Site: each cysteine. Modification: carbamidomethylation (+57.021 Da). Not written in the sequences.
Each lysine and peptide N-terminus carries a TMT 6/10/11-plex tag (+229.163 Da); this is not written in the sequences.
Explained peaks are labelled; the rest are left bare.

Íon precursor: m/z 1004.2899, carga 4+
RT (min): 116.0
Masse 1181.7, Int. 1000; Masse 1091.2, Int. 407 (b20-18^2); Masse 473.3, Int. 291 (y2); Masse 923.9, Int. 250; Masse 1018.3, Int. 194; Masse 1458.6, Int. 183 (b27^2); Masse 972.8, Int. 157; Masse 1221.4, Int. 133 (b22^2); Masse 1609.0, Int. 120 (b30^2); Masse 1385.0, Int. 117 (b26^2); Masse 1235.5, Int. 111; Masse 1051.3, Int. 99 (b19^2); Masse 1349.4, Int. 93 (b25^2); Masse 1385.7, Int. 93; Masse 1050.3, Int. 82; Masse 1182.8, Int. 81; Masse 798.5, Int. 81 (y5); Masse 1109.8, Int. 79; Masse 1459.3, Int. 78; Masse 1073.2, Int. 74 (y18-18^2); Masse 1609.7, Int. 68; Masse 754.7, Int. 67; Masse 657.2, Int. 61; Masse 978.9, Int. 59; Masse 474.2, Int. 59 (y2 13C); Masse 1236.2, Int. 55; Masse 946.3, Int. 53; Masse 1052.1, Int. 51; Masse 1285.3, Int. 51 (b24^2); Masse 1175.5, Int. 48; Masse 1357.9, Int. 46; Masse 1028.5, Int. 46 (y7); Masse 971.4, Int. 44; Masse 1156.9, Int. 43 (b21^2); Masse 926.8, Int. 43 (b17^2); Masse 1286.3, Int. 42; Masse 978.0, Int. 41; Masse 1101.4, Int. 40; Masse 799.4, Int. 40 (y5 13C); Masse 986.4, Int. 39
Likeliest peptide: SGPGGGLVEEGELIEVVHLPLEGAQAFADDPDIPK [highly likely, 90%]
Modified residues: only the fixed ones; Theoretical neutral mass: 4013.1039 Da; Share of listed intensity explained: 40%; Cleavages seen: 11 of 34; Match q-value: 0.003; Protein match: Uridine diphosphate glucose pyrophosphatase NUDT14 (NUDT14, O95848); Taxon: Homo sapiens; Observed mass: 4013.130 Da; Order not fixed by the main ion series: S1-V17, H18-L19, P20-L21, G23-A24, P31-I33, P34-K35

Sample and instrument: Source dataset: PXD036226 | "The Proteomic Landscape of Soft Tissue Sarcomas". Organism: Homo sapiens. Enzyme used for proteolysis: trypsin. Instrument used: Orbitrap Fusion Lumos. Fragmentation used: CID. Low-resolution MS/MS; allow 0.5 m/z on fragment masses.